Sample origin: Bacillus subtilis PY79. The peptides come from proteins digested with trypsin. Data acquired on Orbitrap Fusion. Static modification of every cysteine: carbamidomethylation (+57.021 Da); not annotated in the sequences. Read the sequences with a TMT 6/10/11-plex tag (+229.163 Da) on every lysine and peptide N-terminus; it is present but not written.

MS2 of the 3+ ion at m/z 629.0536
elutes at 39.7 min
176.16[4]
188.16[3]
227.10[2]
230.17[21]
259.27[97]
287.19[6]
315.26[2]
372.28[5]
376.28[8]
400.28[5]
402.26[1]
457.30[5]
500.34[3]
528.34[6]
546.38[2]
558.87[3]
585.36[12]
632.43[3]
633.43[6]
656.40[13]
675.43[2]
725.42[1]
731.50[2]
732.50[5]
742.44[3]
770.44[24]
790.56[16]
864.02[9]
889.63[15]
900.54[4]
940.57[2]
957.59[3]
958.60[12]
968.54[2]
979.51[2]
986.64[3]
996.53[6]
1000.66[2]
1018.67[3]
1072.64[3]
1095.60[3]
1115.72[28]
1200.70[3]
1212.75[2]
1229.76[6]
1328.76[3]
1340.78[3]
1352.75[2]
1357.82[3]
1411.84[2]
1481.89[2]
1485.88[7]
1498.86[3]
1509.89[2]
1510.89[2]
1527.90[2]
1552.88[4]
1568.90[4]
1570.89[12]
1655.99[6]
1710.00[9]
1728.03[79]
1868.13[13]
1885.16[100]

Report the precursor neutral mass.
1884.139 Da, i.e. (m/z − 1.00728) × 3.

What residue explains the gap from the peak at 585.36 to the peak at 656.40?
The spacing comes out at 71.04. That corresponds to alanine (A), residue mass 71.04.

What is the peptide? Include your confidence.
#1 GLGAGANPEVGKK - high, 99%

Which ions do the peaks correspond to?
ion	m/z
tag ion	230.17
b1	287.19
a2	372.28
y1	376.28
b2	400.28
b3	457.30
a4	500.34
b4	528.34
b5	585.36
b6	656.40
a7	742.44
b7	770.44
y3	790.56
y4	889.63
a9	968.54
b9-NH3	979.51
b9	996.53
y5-H2O	1000.66
y5	1018.67
b10	1095.60
y6	1115.72
y7	1229.76
y9	1357.82
y10-NH3	1411.84
a12	1481.89
y11	1485.88
b12	1509.89
b12 isotope	1510.89
p	1885.16
Further peaks fit a co-eluting peptide: TAIKNPQEAVK [z=3] - b2 402.26, y3 546.38, y4 675.43, y6 900.54, b5 986.64